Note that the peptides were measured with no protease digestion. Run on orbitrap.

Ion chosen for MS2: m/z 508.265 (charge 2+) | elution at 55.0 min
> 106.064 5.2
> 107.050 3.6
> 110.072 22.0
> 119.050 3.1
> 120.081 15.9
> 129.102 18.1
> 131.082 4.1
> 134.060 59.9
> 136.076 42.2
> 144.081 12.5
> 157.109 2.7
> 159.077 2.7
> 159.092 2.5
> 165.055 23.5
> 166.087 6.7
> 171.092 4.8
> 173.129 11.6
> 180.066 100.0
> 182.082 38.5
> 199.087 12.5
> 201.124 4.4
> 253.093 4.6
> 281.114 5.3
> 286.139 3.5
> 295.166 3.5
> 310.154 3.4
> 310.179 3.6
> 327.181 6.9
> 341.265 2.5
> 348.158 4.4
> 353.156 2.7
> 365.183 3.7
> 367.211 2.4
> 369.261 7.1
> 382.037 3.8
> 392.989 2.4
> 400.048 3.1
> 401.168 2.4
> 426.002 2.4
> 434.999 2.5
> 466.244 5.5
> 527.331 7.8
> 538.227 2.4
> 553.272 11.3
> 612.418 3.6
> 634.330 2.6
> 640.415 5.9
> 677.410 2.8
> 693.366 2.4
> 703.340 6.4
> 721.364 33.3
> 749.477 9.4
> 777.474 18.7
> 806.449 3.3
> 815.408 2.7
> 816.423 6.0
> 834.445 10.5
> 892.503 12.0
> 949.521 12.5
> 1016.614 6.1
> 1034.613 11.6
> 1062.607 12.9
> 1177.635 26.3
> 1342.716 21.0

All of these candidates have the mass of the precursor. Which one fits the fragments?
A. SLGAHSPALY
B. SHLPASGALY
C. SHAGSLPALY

Option A. Number of matched b and y ions: 8 for A, 4 for B and 6 for C.

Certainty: 99%
Peak assignments:
m/z 110.072: imm. H
m/z 136.076: imm. Y
m/z 173.129: a(2)
m/z 182.082: y(1)
m/z 201.124: b(2)
m/z 295.166: y(2)
m/z 353.156: internal GAHS
m/z 466.244: b(5)
m/z 553.272: b(6)
m/z 693.366: a(8)
m/z 721.364: b(8)
m/z 815.408: y(8)
m/z 834.445: b(9)